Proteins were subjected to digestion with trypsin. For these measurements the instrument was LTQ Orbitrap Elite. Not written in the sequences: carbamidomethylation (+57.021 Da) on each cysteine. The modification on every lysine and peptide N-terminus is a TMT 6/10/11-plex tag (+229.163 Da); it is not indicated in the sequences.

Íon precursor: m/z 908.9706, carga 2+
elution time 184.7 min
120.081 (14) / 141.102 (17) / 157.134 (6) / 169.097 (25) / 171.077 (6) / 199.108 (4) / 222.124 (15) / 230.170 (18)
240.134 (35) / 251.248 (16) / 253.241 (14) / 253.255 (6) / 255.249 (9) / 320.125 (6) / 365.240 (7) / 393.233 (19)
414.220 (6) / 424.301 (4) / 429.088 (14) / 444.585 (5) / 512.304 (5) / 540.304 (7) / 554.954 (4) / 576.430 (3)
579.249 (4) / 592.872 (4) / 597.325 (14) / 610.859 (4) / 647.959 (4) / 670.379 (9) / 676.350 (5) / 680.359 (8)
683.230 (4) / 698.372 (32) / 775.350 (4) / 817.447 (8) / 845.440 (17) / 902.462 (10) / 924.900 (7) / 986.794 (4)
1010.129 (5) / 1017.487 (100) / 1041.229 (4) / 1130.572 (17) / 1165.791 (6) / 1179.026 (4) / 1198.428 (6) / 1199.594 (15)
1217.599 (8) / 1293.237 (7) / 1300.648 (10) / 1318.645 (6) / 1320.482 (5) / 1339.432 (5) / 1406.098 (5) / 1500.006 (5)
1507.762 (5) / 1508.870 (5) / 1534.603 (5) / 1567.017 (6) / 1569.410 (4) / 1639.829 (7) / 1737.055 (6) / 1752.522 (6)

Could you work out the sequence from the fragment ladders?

The neutral mass of the precursor (m/z 908.9706, 2+) is 1815.927 Da.

b-ion series, N-terminus onward, starting at 1.007 (a proton):
b1 393.233: +392.226 = Y with the terminal +229.16
b2 540.304: +147.071 = F
b3 597.325: +57.021 = G
b4 698.372: +101.047 = T
b5 845.440: +147.068 = F
b6 902.462: +57.022 = G
b7 1017.487: +115.025 = D
b8 1130.572: +113.085 = L/I
b9 1217.599: +87.027 = S
b10 1318.645: +101.046 = T
Interval from the last b ion to the full peptide (MH+ less H2O): 480.28 = residues not identified by this step

Sequence with mass gaps: YFGTFGDLST{480.28}. L is written for L/I.

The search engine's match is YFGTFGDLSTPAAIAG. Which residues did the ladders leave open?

Gap 480.28 -> PAAIAG (480.270)
The peptide's calculated mass is 1815.925 Da.

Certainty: near certain
Matched peaks:
b1	393.233
b2	540.304
b3	597.325
b4	698.372
b5	845.440
b6	902.462
b7	1017.487
b8	1130.572
b9	1217.599
b10	1318.645
b4-H2O	680.359
b9-H2O	1199.594
b10-H2O	1300.648
a1	365.240
a2	512.304
a4	670.379
a5	817.447
int. PA-CO	141.102
int. PA	169.097
int. TP	199.108
int. PAA	240.134
int. FGD	320.125
Imm-F	120.081
whole tag	230.170